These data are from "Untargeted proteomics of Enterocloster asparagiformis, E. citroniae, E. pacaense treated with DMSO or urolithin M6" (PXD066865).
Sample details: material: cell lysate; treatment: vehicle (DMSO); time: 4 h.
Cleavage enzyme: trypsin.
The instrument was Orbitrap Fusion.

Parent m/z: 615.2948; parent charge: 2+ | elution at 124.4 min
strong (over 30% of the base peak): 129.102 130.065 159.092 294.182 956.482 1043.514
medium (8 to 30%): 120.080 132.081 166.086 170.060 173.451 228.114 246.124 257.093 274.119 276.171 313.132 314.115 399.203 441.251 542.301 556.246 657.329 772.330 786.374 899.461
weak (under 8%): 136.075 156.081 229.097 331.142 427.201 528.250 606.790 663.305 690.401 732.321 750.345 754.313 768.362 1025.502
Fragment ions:
m/z 166.086: y(1)
m/z 294.182: y(2)
m/z 441.251: y(3)
m/z 542.301: y(4)
m/z 657.329: y(5)
m/z 786.374: y(6)
m/z 899.461: y(7)
m/z 956.482: y(8)
m/z 1043.514: y(9)
m/z 274.119: b(2)
m/z 331.142: b(3)
m/z 276.171: y(2)-H2O
m/z 768.362: y(6)-H2O
m/z 1025.502: y(9)-H2O
m/z 313.132: b(3)-H2O
m/z 246.124: a(2)
m/z 606.790: precursor-NH3++
m/z 120.080: immonium F
m/z 159.092: immonium W
Leading candidate: WSGLEDTFKF (confidence 99%)
Chemical formula: C59H80N12O17 | Intensity explained: 60% | Bonds covered: 9 of 9 | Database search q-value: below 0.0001 | Protein: dTDP-4-dehydrorhamnose 3,5-epimerase (rfbC, A0A3E2VS65) | Position in protein: 175-184 | Order not shown by the fragments: none